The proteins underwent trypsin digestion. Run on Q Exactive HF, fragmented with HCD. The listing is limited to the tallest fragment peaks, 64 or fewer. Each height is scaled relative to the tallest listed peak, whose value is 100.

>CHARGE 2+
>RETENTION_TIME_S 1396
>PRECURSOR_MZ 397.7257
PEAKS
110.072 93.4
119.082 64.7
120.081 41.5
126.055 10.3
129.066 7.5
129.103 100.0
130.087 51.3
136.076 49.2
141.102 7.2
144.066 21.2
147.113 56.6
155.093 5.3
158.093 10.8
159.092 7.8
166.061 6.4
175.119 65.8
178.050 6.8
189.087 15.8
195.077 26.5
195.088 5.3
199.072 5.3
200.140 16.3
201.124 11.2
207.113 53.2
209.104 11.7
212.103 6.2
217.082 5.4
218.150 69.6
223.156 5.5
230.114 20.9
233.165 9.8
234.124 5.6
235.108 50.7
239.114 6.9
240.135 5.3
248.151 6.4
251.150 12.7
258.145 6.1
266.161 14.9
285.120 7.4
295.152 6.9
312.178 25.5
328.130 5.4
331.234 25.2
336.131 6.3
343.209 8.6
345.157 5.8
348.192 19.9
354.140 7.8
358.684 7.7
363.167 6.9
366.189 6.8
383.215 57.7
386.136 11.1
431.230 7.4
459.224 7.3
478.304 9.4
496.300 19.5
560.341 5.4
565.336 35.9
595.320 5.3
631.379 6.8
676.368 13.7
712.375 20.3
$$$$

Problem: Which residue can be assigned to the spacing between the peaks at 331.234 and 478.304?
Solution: Observed difference: 147.070. Matching residue: phenylalanine (F). Residue mass: 147.068.

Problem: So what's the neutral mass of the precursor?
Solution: 793.437 Da, i.e. (m/z − 1.00728) × 2.

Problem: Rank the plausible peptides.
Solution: TQSFIAK
Confidence in the match: very strong, 99%
Close rivals: n/a

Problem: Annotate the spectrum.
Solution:
ion	m/z
imm. F	120.08
y1-H2O+	129.10
y1-NH3+	130.09
y1+	147.11
y2-H2O+	200.14
y2-NH3+	201.12
b2-H2O+	212.10
y2+	218.15
b2+	230.11
y3+	331.23
internal QSF-H2O	345.16
internal SFI	348.19
internal QSF	363.17
y4+	478.30
y5+	565.34
y6-NH3+	676.37
Further peaks fit a co-eluting peptide: DTHKSEIAHR, charge 3, m/z 398.54; its peaks: y1+ 175.12, b2+ 217.08, y2+ 312.18, b3+ 354.14, y3+ 383.22, y4+ 496.30, y6+ 712.38